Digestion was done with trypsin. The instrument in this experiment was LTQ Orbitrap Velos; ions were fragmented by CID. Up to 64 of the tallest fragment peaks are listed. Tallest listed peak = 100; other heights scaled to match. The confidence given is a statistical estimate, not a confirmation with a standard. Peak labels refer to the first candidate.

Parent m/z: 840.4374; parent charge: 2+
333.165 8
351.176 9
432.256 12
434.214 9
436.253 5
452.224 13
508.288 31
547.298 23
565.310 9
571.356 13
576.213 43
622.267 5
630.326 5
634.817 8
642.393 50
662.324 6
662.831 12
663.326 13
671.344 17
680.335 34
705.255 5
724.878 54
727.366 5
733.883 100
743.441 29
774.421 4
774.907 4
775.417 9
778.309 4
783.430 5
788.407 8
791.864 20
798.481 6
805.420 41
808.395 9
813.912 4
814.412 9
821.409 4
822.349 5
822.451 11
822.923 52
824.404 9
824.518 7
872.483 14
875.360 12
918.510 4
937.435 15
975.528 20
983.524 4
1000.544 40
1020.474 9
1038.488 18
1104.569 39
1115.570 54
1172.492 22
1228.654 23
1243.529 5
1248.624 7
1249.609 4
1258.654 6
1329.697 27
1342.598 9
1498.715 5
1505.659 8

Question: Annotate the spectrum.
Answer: 333.165 b3-H2O, 351.176 b3, 432.256 y4, 434.214 b4-H2O, 452.224 b4, 547.298 b5-H2O, 565.310 b5, 642.393 y6, 662.324 b6-H2O, 680.335 b6, 724.878 y13-H2O^2, 733.883 y13^2, 743.441 y7, 774.907 y14-NH3^2, 808.395 b7, 872.483 y8, 937.435 b8, 983.524 y9-NH3, 1000.544 y9, 1020.474 b9-H2O, 1038.488 b9, 1115.570 y10, 1228.654 y11, 1248.624 b11, 1329.697 y12

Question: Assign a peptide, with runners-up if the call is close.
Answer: NVHTIDQETPISVAR
Posterior probability: 0.99

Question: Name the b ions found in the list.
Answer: b3, b4, b5, b6, b7, b8, b9 and b11.